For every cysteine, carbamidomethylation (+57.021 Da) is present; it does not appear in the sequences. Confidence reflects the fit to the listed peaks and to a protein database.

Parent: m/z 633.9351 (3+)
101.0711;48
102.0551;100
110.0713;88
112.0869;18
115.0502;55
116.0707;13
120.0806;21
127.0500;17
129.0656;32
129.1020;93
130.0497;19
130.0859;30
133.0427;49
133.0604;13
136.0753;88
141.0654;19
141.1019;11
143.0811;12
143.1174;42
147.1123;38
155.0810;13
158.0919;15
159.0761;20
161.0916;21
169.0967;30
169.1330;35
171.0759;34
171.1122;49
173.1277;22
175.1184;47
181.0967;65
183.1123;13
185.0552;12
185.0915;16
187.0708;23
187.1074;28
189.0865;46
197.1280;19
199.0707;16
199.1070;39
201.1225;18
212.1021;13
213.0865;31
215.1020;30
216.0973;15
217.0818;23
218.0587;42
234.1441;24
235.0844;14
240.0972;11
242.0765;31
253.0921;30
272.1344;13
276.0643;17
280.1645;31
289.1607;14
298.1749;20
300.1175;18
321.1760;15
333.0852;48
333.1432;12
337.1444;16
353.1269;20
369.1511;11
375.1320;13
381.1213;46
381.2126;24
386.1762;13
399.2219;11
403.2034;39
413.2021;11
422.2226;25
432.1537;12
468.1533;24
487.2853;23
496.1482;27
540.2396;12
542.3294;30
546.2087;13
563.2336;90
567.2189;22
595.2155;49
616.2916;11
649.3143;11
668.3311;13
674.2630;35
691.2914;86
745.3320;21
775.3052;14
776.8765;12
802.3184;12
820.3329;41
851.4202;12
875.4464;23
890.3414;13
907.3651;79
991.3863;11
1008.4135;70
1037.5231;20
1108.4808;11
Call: VDCGYPTVTSEQCNNR
Reliability: firm, 99%
Chemical formula: C75H118N24O30S2 | Monoisotopic mass: 1898.7887 Da | Share of listed intensity explained: 43% | Bond coverage: 12 of 15 | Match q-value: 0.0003 | From protein: Trefoil factor 3 (Tff3, Q03191) | Position in protein: 41-56 | Species: Rattus norvegicus | Stretches of unproven order: V1-D2, P6-V8
Peaks accounted for:
102.0551  immonium E
563.2336  y4
136.0753  immonium Y
691.2914  y5
907.3651  y7
1008.4135  y8
133.0427  immonium C(cam)
595.2155  b5
333.0852  int(DCG)
101.0711  immonium Q
175.1184  y1
381.1213  int(CGY)
820.3329  y6
403.2034  y3
674.2630  b6-H2O
280.1645  int(PTV-H2O)
215.1020  b2
187.1074  a2
496.1482  int(DCGY)
567.2189  a5
298.1749  int(PTV)
112.0869  immonium R-NH3
158.0919  y1-NH3
289.1607  y2
775.3052  b7-H2O
890.3414  y7-NH3
375.1320  b3
546.2087  y4-NH3
272.1344  y2-NH3
386.1762  y3-NH3
802.3184  y6-H2O
432.1537  b4
991.3863  y8-NH3
399.2219  int(PTVT)

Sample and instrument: The sample comes from Rattus norvegicus. The sample: method: nanoLC-MS/MS, data-dependent acquisition, label-free. The peptides result from digestion with trypsin.